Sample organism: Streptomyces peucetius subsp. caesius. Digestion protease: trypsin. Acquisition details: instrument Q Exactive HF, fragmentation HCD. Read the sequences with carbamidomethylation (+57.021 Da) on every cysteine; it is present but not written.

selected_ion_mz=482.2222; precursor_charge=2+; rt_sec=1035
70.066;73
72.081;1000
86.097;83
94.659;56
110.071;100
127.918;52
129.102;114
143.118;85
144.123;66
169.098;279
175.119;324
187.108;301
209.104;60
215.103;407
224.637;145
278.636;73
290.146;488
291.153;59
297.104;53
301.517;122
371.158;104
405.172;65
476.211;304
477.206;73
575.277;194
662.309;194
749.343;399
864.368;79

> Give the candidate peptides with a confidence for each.
VDSSVADDR - very high

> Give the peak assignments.
imm V (72.081), y1+ (175.119), a2+ (187.108), b2+ (215.103), y2+ (290.146), b4-H2O+ (371.158), y3+ (405.172), y4+ (476.211), y5+ (575.277), y6+ (662.309), y7+ (749.343), y8+ (864.368)